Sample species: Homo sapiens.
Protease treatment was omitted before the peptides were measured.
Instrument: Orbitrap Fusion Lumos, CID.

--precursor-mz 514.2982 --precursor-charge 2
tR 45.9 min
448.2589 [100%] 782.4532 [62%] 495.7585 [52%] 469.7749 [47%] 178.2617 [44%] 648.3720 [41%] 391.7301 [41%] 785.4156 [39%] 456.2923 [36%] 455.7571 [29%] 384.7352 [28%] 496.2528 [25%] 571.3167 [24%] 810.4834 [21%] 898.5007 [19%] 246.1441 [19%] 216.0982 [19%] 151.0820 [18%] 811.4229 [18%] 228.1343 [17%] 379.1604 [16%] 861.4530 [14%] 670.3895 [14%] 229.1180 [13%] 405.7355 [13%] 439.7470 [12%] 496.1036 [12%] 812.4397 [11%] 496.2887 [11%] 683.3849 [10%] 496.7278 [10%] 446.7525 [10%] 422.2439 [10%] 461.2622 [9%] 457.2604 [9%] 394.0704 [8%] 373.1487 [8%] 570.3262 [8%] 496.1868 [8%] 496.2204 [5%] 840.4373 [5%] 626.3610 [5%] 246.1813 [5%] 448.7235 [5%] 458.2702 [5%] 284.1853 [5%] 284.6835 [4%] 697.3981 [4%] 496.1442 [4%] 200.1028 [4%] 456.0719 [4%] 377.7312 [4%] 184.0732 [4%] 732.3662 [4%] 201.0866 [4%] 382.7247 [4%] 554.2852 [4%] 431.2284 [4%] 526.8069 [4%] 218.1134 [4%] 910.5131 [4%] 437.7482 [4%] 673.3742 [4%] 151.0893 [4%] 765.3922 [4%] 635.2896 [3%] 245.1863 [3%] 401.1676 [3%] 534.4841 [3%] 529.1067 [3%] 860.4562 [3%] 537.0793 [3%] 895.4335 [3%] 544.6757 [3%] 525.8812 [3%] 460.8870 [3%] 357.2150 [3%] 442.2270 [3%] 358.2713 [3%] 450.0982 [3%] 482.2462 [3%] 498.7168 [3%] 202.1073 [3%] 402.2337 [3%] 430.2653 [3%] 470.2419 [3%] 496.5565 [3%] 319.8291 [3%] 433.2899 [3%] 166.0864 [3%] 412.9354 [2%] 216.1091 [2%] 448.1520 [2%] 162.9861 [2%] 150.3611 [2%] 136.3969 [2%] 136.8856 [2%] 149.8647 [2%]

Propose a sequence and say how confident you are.
RLSTPAGVQV - probable

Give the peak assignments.
228.1343 = y2-H2O; 229.1180 = y2-NH3; 246.1441 = y2; 382.7247 = b8-H2O++; 391.7301 = b8++; 402.2337 = y4; 446.7525 = b9-H2O++; 455.7571 = b9++; 458.2702 = b4; 570.3262 = y6; 626.3610 = b6; 683.3849 = b7; 782.4532 = b8; 910.5131 = b9

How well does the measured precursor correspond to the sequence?
Calculated m/z: 514.2984; error: -0.3 ppm.

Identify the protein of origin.
Large ribosomal subunit protein bL34m (MRPL34, Q9BQ48), residues 69 to 78.